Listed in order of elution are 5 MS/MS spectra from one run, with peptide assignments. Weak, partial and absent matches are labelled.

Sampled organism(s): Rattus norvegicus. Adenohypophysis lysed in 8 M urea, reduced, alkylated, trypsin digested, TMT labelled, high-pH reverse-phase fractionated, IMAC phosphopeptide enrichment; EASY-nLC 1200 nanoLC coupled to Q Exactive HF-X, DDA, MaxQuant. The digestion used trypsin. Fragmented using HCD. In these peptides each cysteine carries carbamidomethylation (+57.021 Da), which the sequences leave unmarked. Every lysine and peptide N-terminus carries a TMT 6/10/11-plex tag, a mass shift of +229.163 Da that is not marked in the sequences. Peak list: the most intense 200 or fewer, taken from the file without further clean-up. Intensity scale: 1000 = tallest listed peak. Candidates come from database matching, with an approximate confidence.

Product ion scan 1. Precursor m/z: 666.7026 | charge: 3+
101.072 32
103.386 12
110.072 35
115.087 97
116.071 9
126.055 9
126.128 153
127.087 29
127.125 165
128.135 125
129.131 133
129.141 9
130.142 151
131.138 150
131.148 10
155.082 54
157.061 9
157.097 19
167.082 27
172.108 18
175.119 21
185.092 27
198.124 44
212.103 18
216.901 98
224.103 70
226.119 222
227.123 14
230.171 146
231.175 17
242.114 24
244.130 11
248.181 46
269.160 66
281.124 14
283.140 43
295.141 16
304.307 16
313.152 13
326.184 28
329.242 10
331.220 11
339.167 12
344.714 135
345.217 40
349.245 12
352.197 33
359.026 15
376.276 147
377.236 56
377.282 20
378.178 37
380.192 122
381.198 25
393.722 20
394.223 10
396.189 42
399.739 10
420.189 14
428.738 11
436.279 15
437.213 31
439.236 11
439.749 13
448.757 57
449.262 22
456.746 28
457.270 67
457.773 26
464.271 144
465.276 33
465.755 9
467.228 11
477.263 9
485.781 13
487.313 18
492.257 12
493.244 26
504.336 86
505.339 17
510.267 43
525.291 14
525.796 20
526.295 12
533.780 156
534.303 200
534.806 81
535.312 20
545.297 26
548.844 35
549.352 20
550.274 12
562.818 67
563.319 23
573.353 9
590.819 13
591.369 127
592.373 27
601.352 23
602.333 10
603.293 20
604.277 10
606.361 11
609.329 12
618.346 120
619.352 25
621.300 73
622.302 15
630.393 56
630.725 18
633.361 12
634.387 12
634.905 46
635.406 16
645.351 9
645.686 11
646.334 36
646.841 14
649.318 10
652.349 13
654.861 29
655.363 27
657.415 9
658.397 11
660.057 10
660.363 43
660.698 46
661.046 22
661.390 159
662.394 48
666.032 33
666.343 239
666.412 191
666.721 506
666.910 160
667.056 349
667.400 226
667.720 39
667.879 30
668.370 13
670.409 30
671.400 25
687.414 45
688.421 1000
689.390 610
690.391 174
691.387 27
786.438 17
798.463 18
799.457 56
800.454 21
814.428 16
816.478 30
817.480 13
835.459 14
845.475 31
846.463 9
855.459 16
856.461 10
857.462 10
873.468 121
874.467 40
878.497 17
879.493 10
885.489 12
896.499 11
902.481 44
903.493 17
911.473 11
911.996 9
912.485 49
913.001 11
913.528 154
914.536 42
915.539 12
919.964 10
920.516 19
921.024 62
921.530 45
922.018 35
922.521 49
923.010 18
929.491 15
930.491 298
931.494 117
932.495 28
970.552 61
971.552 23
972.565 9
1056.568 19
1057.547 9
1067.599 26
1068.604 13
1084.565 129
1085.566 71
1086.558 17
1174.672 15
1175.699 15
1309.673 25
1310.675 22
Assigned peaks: 376.276 y1 +K | 504.336 y2 +Q | 591.369 y3 +S | 688.421 y4 +P | 344.714 y4^2 | 816.478 y5 +Q | 913.528 y6 +P | 457.270 y6^2 | 970.552 y7 +G | 485.781 y7^2 | 1067.599 y8 +P | 534.303 y8^2 | 562.818 y9^2 +G | 654.861 y11^2 +PS | 377.236 b1 +F | 464.271 b2 +S | 618.346 b4 +PG | 689.390 b5 +A | 786.438 b6 +P | 873.468 b7 +S | 930.491 b8 +G | 1084.565 b10 +PG | 1309.673 b12 +PQ | 487.313 y2-NH3 | 573.353 y3-H2O | 670.409 y4-H2O | 671.400 y4-NH3 | 798.463 y5-H2O | 799.457 y5-NH3 | 399.739 y5-H2O^2 | 896.499 y6-NH3 | 448.757 y6-NH3^2 | 477.263 y7-NH3^2 | 525.796 y8-NH3^2 | 855.459 b7-H2O | 912.485 b8-H2O | 349.245 a1 | 436.279 a2 | 661.390 a5 | 845.475 a7 | 1056.568 a10 | 660.363 precursor-H2O^3 | 127.087 int. PG-CO | 155.082 int. PG | 157.097 int. SP-CO | 167.082 int. SP-H2O | 185.092 int. SP | 198.124 int. PQ-CO | 212.103 int. GPG | 224.103 int. SPG-H2O | 226.119 int. PQ | 242.114 int. SPG | 283.140 int. GPQ | 295.141 int. QPS-H2O | 313.152 int. QPS | 339.167 int. PSGP | 380.192 int. PGPQ | 396.189 int. PSGPG | 467.228 int. PGAPSG | 493.244 int. PSGPGP | 101.072 imm. Q | 230.171 cleaved tag | 126.128 tag reporter | 127.125 tag reporter | 128.135 tag reporter | 129.131 tag reporter | 129.141 tag reporter | 130.142 tag reporter | 131.138 tag reporter | 131.148 tag reporter | 227.123 int. PQ iso1 | 231.175 cleaved tag iso1 | 345.217 y4^2 iso1 | 377.282 y1 iso1 | 381.198 int. PGPQ iso1 | 449.262 y6-NH3^2 iso1 | 457.773 y6^2 iso1 | 465.276 b2 iso1 | 505.339 y2 iso1 | 526.295 y8-NH3^2 iso1 | 534.806 y8^2 iso1 | 535.312 y8^2 iso2 | 563.319 y9^2 iso1 | 592.373 y3 iso1 | 619.352 b4 iso1 | 655.363 y11^2 iso1 | 660.698 precursor-H2O^3 iso1 | 662.394 a5 iso1 | 690.391 b5 iso1 | 800.454 y5-NH3 iso1 | 817.480 y5 iso1 | 856.461 b7-H2O iso1 | 857.462 b7-H2O iso2 | 874.467 b7 iso1 | 914.536 y6 iso1 | 915.539 y6 iso2 | 931.494 b8 iso1 | 932.495 b8 iso2 | 971.552 y7 iso1 | 1068.604 y8 iso1 | 1085.566 b10 iso1 | 1310.675 b12 iso1
Putative IDs: {"FSPGAPSGPGPQPSQK as its M+1 isotope": "99%"}
Protein: Zyxin (Zyx, D4A7U1)

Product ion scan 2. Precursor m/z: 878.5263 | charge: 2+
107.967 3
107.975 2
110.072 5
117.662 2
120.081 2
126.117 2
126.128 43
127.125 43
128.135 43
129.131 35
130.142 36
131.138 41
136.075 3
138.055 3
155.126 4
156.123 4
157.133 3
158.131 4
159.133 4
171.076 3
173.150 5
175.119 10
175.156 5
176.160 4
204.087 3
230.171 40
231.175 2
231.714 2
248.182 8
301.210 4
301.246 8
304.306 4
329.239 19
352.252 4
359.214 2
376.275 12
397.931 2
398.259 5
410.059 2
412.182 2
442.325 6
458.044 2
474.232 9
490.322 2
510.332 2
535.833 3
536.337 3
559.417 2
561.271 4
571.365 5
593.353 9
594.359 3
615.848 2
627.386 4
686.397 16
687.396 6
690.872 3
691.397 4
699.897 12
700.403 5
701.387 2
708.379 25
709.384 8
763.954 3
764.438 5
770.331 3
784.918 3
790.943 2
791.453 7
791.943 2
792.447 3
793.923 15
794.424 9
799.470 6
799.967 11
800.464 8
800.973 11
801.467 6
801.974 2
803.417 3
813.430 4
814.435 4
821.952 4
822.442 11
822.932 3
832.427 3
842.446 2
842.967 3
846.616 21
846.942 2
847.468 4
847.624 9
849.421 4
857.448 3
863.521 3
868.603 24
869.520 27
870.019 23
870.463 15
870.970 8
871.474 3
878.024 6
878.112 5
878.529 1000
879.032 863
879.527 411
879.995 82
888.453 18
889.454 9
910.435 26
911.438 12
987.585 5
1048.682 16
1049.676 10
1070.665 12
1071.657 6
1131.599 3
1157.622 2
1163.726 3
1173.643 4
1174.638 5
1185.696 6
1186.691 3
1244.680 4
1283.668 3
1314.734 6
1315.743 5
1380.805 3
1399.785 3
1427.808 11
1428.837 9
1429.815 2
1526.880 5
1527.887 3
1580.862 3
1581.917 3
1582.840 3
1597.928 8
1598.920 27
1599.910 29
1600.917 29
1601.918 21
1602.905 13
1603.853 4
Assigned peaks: none
Putative IDs: no confident match

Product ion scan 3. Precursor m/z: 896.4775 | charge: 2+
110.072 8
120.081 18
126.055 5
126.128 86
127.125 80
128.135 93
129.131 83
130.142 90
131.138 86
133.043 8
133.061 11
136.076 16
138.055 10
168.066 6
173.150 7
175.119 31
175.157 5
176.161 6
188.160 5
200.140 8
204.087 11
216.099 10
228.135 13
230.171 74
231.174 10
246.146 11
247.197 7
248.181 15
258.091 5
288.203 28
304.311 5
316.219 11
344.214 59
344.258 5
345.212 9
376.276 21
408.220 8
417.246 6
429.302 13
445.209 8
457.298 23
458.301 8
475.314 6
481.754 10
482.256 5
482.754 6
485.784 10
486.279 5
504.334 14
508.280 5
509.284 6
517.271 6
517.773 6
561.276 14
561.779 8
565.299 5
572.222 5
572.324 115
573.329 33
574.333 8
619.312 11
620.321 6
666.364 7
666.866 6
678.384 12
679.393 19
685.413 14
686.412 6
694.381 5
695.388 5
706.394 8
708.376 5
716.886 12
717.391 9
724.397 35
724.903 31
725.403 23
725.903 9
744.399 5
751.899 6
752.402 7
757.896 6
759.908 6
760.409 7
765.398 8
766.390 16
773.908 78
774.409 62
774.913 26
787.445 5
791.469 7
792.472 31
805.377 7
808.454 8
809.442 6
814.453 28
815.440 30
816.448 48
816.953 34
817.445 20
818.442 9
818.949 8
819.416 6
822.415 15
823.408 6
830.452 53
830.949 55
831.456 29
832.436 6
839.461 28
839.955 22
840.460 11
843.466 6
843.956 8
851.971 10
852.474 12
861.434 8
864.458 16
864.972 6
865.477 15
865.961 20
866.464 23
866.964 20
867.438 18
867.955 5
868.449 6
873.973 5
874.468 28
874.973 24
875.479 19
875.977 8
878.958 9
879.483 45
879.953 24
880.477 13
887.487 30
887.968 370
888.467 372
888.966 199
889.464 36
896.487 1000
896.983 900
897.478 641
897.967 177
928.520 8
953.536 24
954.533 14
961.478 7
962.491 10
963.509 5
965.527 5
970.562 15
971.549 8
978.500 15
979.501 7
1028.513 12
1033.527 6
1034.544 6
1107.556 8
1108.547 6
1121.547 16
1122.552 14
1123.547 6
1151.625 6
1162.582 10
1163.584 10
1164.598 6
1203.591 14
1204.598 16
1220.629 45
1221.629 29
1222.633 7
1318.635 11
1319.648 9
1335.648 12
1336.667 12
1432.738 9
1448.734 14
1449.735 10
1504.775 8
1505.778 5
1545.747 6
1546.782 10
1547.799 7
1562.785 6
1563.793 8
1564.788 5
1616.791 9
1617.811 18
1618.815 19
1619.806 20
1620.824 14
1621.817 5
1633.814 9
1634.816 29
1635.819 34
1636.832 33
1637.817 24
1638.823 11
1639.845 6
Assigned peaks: 133.061 y1 +N | 246.146 y2 +L | 978.500 y8 | 1107.556 y9 +E | 1220.629 y10 +I | 1335.648 y11 +D | 1448.734 y12 +L | 344.214 b1 +N | 457.298 b2 +L | 572.324 b3 +D | 685.413 b4 +I | 814.453 b5 +E | 970.562 b6 +R | 485.784 b6^2 | 666.364 b9^2 +PTY | 716.886 b10^2 +T | 773.908 b11^2 +N | 830.452 b12^2 +L | 228.135 y2-H2O | 805.377 y7-NH3 | 961.478 y8-NH3 | 1203.591 y10-NH3 | 1318.635 y11-NH3 | 953.536 b6-NH3 | 1151.625 b8-NH3 | 708.376 b10-NH3^2 | 765.398 b11-NH3^2 | 316.219 a1 | 429.302 a2 | 887.968 precursor-NH3^2 | 216.099 int. TN | 136.076 imm. Y | 230.171 cleaved tag | 126.128 tag reporter | 127.125 tag reporter | 128.135 tag reporter | 129.131 tag reporter | 130.142 tag reporter | 131.138 tag reporter | 231.174 cleaved tag iso1 | 458.301 b2 iso1 | 573.329 b3 iso1 | 574.333 b3 iso2 | 666.866 b9^2 iso1 | 686.412 b4 iso1 | 717.391 b10^2 iso1 | 774.409 b11^2 iso1 | 774.913 b11^2 iso2 | 830.949 b12^2 iso1 | 831.456 b12^2 iso2 | 888.467 precursor-NH3^2 iso1 | 888.966 precursor-NH3^2 iso2 | 889.464 precursor-NH3^2 iso3 | 954.533 b6-NH3 iso1 | 979.501 y8 iso1 | 1204.598 y10-NH3 iso1 | 1221.629 y10 iso1 | 1222.633 y10 iso2 | 1319.648 y11-NH3 iso1 | 1449.735 y12 iso1
Putative IDs: {"NLDIERPTYTNLN": "99%"}

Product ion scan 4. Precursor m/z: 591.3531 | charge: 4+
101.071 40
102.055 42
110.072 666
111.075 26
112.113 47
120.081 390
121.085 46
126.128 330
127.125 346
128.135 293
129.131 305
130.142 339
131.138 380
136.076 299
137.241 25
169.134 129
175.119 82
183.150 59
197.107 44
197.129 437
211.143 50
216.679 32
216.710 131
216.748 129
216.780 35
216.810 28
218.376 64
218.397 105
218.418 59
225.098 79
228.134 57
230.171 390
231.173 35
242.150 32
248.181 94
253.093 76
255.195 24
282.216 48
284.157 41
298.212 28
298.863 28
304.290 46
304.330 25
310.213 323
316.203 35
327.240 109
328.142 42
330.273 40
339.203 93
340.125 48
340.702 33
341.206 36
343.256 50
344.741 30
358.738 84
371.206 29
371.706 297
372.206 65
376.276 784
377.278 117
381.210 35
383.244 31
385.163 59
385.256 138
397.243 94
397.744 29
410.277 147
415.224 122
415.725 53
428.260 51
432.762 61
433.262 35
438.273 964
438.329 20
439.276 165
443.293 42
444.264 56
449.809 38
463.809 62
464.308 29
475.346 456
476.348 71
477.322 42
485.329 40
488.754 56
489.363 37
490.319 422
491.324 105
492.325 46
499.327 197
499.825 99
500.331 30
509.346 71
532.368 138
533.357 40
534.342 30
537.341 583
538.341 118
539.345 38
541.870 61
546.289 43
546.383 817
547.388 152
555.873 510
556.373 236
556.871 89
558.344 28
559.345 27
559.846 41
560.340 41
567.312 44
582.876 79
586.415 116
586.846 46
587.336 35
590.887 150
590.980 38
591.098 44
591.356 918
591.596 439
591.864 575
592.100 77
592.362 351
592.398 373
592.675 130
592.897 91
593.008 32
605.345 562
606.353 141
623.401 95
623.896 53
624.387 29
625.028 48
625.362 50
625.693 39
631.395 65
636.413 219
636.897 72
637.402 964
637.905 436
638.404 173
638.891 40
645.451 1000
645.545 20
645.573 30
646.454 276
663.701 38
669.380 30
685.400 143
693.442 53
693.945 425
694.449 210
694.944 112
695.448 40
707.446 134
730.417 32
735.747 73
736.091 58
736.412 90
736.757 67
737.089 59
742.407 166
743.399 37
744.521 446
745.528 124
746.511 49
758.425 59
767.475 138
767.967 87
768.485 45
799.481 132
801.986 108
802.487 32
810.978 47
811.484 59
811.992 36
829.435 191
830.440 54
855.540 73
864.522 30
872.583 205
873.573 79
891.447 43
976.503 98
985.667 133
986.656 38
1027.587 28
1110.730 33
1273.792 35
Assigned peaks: 376.276 y1 +K | 490.319 y2 +N | 605.345 y3 +N[+0.9840] | 742.407 y4 +H | 371.706 y4^2 | 829.435 y5 +S | 415.224 y5^2 | 976.503 y6 +F | 488.754 y6^2 | 358.738 b2^2 +EK | 463.809 b4^2 +PL | 499.327 b5^2 +A | 1110.730 b6 +L | 555.873 b6^2 | 1273.792 b7 +Y | 637.402 b7^2 | 693.945 b8^2 +I | 767.475 b9^2 +F | 625.028 b12^3 +SHN[+0.9840] | 587.336 y3-H2O | 801.986 b10-H2O^2 | 586.846 precursor-H2O^4 | 298.212 int. LAL | 340.125 int. SHN[+0.9840] | 102.055 imm. E | 110.072 imm. H | 120.081 imm. F | 136.076 imm. Y | 230.171 cleaved tag | 126.128 tag reporter | 127.125 tag reporter | 128.135 tag reporter | 129.131 tag reporter | 130.142 tag reporter | 131.138 tag reporter | 111.075 imm. H iso1 | 121.085 imm. F iso1 | 231.173 cleaved tag iso1 | 372.206 y4^2 iso1 | 377.278 y1 iso1 | 415.725 y5^2 iso1 | 464.308 b4^2 iso1 | 491.324 y2 iso1 | 492.325 y2 iso2 | 499.825 b5^2 iso1 | 500.331 b5^2 iso2 | 556.373 b6^2 iso1 | 556.871 b6^2 iso2 | 606.353 y3 iso1 | 625.362 b12^3 iso1 | 625.693 b12^3 iso2 | 637.905 b7^2 iso1 | 638.404 b7^2 iso2 | 694.449 b8^2 iso1 | 694.944 b8^2 iso2 | 695.448 b8^2 iso3 | 802.487 b10-H2O^2 iso1 | 830.440 y5 iso1
Putative IDs: {"EKPLALYIFSHN[+0.9840]NK": "98%"}
Protein: Aldehyde dehydrogenase family 3 member A2 (Aldh3a2, P30839)

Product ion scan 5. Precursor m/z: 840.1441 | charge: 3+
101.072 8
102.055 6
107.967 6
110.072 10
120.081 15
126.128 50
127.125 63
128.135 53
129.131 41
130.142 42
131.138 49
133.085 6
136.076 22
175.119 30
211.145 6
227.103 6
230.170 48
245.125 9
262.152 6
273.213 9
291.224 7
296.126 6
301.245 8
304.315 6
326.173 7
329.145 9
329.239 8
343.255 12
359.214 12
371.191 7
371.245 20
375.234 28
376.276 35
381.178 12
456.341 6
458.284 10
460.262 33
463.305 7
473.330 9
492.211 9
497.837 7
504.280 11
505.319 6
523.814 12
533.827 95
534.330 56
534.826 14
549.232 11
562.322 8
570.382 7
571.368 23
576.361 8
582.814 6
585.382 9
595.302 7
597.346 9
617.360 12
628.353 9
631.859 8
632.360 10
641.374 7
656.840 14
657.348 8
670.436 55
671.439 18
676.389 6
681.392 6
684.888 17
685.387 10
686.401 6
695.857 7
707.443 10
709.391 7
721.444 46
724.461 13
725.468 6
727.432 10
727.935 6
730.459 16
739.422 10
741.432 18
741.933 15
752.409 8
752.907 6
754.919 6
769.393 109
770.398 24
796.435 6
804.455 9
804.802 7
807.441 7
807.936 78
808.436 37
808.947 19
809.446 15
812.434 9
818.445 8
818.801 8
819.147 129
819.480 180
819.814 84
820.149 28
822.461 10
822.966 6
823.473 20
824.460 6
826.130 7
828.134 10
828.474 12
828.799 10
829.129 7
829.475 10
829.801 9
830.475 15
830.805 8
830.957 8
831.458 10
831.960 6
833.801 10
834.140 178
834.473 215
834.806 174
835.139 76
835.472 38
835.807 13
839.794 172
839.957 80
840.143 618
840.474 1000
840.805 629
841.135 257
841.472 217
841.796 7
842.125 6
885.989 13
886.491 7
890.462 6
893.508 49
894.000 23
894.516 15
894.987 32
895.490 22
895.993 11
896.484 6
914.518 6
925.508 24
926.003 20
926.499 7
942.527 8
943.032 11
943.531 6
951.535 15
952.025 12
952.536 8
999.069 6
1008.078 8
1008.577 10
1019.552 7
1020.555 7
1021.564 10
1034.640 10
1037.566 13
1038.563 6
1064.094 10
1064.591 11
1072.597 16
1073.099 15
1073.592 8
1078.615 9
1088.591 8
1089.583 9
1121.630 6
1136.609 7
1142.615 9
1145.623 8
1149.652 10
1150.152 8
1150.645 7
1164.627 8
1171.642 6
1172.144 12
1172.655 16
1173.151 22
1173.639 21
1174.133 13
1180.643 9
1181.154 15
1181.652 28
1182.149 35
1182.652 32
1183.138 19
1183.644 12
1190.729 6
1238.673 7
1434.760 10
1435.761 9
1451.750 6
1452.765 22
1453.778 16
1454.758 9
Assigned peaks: none
Putative IDs: not identified